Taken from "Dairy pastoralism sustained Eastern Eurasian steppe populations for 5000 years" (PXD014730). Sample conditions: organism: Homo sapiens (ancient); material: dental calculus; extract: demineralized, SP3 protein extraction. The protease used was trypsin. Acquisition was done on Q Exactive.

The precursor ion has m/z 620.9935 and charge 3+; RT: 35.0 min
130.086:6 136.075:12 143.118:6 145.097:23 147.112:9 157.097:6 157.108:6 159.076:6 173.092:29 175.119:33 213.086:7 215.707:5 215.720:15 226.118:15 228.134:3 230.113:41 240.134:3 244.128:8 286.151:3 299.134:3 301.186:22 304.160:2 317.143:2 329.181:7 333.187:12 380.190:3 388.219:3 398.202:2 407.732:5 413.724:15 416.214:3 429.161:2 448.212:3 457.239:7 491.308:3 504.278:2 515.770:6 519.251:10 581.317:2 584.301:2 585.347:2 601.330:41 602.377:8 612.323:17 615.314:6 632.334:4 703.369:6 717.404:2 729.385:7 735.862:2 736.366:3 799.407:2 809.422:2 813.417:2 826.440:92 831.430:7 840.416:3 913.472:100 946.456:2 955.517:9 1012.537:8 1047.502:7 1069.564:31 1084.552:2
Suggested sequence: RFLGKPN(+0.98)TDQAIADSAR
Est. probability: 95%
Modified residues: deamidation on N7; Calculated mass: 1859.9490 Da; Precursor mass error: +5.2 ppm; Matched intensity: 18%; Bond coverage: 10 of 16; Observed mass: 1859.959 Da; Stretches of unproven order: R1-K5, P6-N7, S15-A16
Ions assigned:
  157.108 y1-H2O
  175.119 y1
  333.187 y3
  407.732 b7(2+)
  416.214 y8(2+)
  448.212 y4
  515.770 b9(2+)
  519.251 y5
  585.347 b5-NH3
  602.377 b5
  615.314 b11(2+)
  632.334 y6
  703.369 y7
  799.407 b15-H2O(2+)
  813.417 y8-H2O
  831.430 y8
  946.456 y9
  1047.502 y10